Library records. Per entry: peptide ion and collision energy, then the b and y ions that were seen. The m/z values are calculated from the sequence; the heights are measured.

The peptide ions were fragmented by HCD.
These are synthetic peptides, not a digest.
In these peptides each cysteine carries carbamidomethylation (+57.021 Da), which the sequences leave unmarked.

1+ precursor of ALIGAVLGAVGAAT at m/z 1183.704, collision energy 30
> peak 185.128 / 30 [b2]
> peak 298.213 / 60 [b3]
> peak 319.161 / 20 [y4]
> peak 355.234 / 190 [b4]
> peak 418.230 / 40 [y5]
> peak 426.271 / 599 [b5]
> peak 489.267 / 10 [y6]
> peak 525.340 / 999 [b6]
> peak 546.288 / 20 [y7]
> peak 638.424 / 260 [b7]
> peak 659.372 / 60 [y8]
> peak 695.445 / 390 [b8]
> peak 766.482 / 490 [b9]
> peak 865.551 / 110 [b10]
> peak 922.572 / 90 [b11]
> peak 993.609 / 40 [b12]
> peak 1064.646 / 10 [b13]

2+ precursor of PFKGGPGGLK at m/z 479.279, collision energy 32
> peak 147.113 / 160 [y1]
> peak 245.128 / 240 [b2]
> peak 260.197 / 30 [y2]
> peak 317.218 / 30 [y3]
> peak 349.685 / 10 [b8(2+)]
> peak 357.219 / 170 [y8(2+)]
> peak 373.223 / 50 [b3]
> peak 374.240 / 20 [y4]
> peak 430.245 / 30 [b4]
> peak 430.753 / 230 [y9(2+)]
> peak 471.293 / 130 [y5]
> peak 487.266 / 20 [b5]
> peak 528.314 / 150 [y6]
> peak 585.336 / 999 [y7]
> peak 641.341 / 10 [b7]
> peak 698.362 / 40 [b8]
> peak 713.430 / 879 [y8]
> peak 811.446 / 60 [b9]
> peak 860.499 / 430 [y9]

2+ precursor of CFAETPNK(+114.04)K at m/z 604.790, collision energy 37
> peak 147.113 / 140 [y1]
> peak 308.106 / 400 [b2]
> peak 379.143 / 400 [b3]
> peak 389.251 / 350 [y2]
> peak 503.294 / 140 [y3]
> peak 600.346 / 999 [y4]
> peak 701.394 / 350 [y5]
> peak 830.437 / 90 [y6]
> peak 901.474 / 390 [y7]
> peak 1048.542 / 70 [y8]

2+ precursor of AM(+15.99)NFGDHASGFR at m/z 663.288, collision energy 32
> peak 175.119 / 190 [y1]
> peak 219.080 / 340 [b2]
> peak 333.123 / 260 [b3]
> peak 337.672 / 110 [y6(2+)]
> peak 379.209 / 130 [y3]
> peak 395.186 / 30 [y7(2+)]
> peak 423.696 / 110 [y8(2+)]
> peak 466.241 / 320 [y4]
> peak 480.191 / 60 [b4]
> peak 497.230 / 250 [y9(2+)]
> peak 554.252 / 380 [y10(2+)]
> peak 627.770 / 110 [y11(2+)]
> peak 674.337 / 819 [y6]
> peak 789.364 / 180 [y7]
> peak 846.385 / 999 [y8]
> peak 993.454 / 440 [y9]
> peak 1107.497 / 699 [y10]

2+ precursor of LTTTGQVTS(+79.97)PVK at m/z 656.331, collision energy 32
> peak 147.113 / 280 [y1]
> peak 215.139 / 450 [b2]
> peak 246.181 / 30 [y2]
> peak 343.234 / 350 [y3]
> peak 498.742 / 30 [y9(2+)]
> peak 510.232 / 140 [y4]
> peak 549.266 / 50 [y10(2+)]
> peak 611.280 / 300 [y5]
> peak 710.348 / 350 [y6]
> peak 838.407 / 70 [y7]
> peak 895.428 / 999 [y8]
> peak 996.476 / 549 [y9]
> peak 1097.524 / 729 [y10]
> peak 1198.572 / 150 [y11]

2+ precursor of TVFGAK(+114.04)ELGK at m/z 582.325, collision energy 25
> peak 147.113 / 30 [y1]
> peak 201.123 / 340 [b2]
> peak 204.134 / 60 [y2]
> peak 317.218 / 30 [y3]
> peak 348.192 / 50 [b3]
> peak 380.222 / 10 [y6(2+)]
> peak 405.213 / 20 [b4]
> peak 408.732 / 10 [y7(2+)]
> peak 446.261 / 30 [y4]
> peak 476.250 / 10 [b5]
> peak 482.267 / 999 [y8(2+)]
> peak 531.801 / 30 [y9(2+)]
> peak 688.399 / 60 [y5]
> peak 718.388 / 10 [b6]
> peak 759.436 / 50 [y6]
> peak 816.457 / 310 [y7]
> peak 847.431 / 10 [b7]
> peak 960.515 / 40 [b8]
> peak 963.526 / 769 [y8]
> peak 1017.536 / 10 [b9]

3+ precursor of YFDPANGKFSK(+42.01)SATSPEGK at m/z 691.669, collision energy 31
> peak 147.113 / 20 [y1]
> peak 204.134 / 110 [y2]
> peak 311.139 / 150 [b2]
> peak 333.177 / 10 [y3]
> peak 426.166 / 170 [b3]
> peak 430.230 / 250 [y4]
> peak 517.262 / 110 [y5]
> peak 618.309 / 110 [y6]
> peak 654.843 / 20 [y12(2+)]
> peak 683.354 / 70 [y13(2+)]
> peak 689.346 / 60 [y7]
> peak 740.376 / 170 [y14(2+)]
> peak 775.894 / 120 [y15(2+)]
> peak 776.378 / 230 [y8]
> peak 824.420 / 999 [y16(2+)]
> peak 881.934 / 280 [y17(2+)]
> peak 946.484 / 50 [y9]
> peak 955.468 / 70 [y18(2+)]
> peak 1033.516 / 110 [y10]
> peak 1180.584 / 150 [y11]
> peak 1365.701 / 20 [y13]

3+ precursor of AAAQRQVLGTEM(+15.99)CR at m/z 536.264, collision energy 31
> peak 143.081 / 330 [b2]
> peak 175.119 / 70 [y1]
> peak 214.119 / 50 [b3]
> peak 249.643 / 10 [b5(2+)]
> peak 313.672 / 200 [b6(2+)]
> peak 335.150 / 60 [y2]
> peak 356.641 / 70 [y5(2+)]
> peak 363.206 / 160 [b7(2+)]
> peak 385.152 / 20 [y6(2+)]
> peak 419.748 / 20 [b8(2+)]
> peak 441.694 / 20 [y7(2+)]
> peak 482.185 / 160 [y3]
> peak 498.278 / 60 [b5]
> peak 611.228 / 230 [y4]
> peak 626.337 / 350 [b6]
> peak 633.308 / 70 [y10(2+)]
> peak 697.337 / 130 [y11(2+)]
> peak 712.275 / 160 [y5]
> peak 725.405 / 629 [b7]
> peak 732.856 / 739 [y12(2+)]
> peak 768.375 / 150 [y13(2+)]
> peak 769.297 / 999 [y6]
> peak 838.489 / 150 [b8]
> peak 882.381 / 260 [y7]
> peak 895.511 / 70 [b9]
> peak 981.449 / 20 [y8]

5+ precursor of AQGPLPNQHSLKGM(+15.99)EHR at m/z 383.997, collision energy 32
> peak 156.593 / 40 [y2(2+)]
> peak 175.119 / 599 [y1]
> peak 200.103 / 410 [b2]
> peak 257.124 / 879 [b3]
> peak 312.178 / 649 [y2]
> peak 323.142 / 110 [y5(2+)]
> peak 354.177 / 400 [b4]
> peak 370.854 / 40 [y9(3+)]
> peak 387.190 / 180 [y6(2+)]
> peak 441.220 / 190 [y3]
> peak 443.732 / 60 [y7(2+)]
> peak 451.554 / 130 [y11(3+)]
> peak 467.261 / 70 [b5]
> peak 483.905 / 370 [y12(3+)]
> peak 487.248 / 220 [y8(2+)]
> peak 555.777 / 320 [y9(2+)]
> peak 581.286 / 999 [b16(3+)]
> peak 619.807 / 90 [y10(2+)]
> peak 645.277 / 450 [y5]
> peak 676.828 / 250 [y11(2+)]
> peak 725.354 / 40 [y12(2+)]
> peak 773.372 / 230 [y6]
> peak 886.456 / 80 [y7]
> peak 973.488 / 120 [y8]

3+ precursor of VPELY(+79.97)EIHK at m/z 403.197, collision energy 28
> peak 142.589 / 22 [y2(2+)]
> peak 147.113 / 999 [y1]
> peak 197.128 / 143 [b2]
> peak 199.132 / 88 [y3(2+)]
> peak 284.172 / 417 [y2]
> peak 385.168 / 77 [y5(2+)]
> peak 397.256 / 132 [y3]
> peak 441.710 / 252 [y6(2+)]
> peak 506.231 / 33 [y7(2+)]
> peak 526.298 / 110 [y4]
> peak 554.757 / 669 [y8(2+)]
> peak 769.328 / 263 [y5]
> peak 882.412 / 395 [y6]
> peak 1011.455 / 99 [y7]

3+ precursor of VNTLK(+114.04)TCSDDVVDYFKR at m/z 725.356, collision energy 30
> peak 175.119 / 340 [y1]
> peak 214.119 / 519 [b2]
> peak 303.214 / 70 [y2]
> peak 315.166 / 350 [b3]
> peak 364.690 / 160 [y5(2+)]
> peak 414.224 / 220 [y6(2+)]
> peak 450.282 / 190 [y3]
> peak 463.758 / 50 [y7(2+)]
> peak 521.272 / 120 [y8(2+)]
> peak 613.346 / 559 [y4]
> peak 622.301 / 80 [y10(2+)]
> peak 702.317 / 120 [y11(2+)]
> peak 728.373 / 999 [y5]
> peak 752.840 / 410 [y12(2+)]
> peak 827.441 / 929 [y6]
> peak 873.909 / 849 [y13(2+)]
> peak 926.509 / 230 [y7]
> peak 930.451 / 340 [y14(2+)]
> peak 931.467 / 240 [b7]
> peak 980.975 / 320 [y15(2+)]
> peak 1037.997 / 150 [y16(2+)]
> peak 1041.536 / 210 [y8]
> peak 1156.563 / 120 [y9]
> peak 1243.595 / 190 [y10]
> peak 1403.626 / 150 [y11]
> peak 1504.674 / 170 [y12]